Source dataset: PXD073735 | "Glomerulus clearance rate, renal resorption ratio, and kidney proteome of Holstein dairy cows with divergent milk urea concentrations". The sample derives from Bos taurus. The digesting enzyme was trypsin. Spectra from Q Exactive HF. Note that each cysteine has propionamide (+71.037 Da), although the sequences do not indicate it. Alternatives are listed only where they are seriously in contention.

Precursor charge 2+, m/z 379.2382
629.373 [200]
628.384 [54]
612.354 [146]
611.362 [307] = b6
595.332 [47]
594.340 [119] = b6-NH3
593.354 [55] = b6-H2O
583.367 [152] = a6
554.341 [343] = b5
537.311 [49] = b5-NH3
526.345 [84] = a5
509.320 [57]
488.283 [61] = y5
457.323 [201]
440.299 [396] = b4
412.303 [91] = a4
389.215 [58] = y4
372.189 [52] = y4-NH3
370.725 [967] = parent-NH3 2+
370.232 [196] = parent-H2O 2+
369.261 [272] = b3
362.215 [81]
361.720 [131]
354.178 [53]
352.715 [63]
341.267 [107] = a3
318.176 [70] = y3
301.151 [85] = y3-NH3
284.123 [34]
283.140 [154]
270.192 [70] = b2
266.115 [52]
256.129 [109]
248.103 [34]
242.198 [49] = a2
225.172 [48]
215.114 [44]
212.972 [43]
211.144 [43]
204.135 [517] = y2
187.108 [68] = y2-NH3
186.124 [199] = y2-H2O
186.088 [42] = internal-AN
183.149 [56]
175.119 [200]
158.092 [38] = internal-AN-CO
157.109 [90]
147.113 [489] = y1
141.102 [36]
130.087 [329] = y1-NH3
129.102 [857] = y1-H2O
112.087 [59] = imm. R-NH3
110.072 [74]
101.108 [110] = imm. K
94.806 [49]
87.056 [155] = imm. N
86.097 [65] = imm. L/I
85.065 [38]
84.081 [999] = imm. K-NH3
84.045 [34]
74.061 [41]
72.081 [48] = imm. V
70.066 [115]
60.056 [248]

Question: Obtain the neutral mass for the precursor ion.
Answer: With 1.00728 as the proton mass, (m/z − 1.00728) × 2 = 756.462 Da.

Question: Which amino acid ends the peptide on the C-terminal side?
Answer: K, that is, lysine.

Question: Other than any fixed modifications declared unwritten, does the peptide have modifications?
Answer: No reportable modification.

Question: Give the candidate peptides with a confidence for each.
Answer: {"RIVANGK": "99%"}

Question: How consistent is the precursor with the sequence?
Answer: Referenced to the computed m/z of 379.2376, the error is +1.6 ppm.

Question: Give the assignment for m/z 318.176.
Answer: m/z 318.176 is y3: the last 3 residues (NGK), charge 1+.

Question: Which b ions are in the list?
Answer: b2, b3, b4, b5 and b6.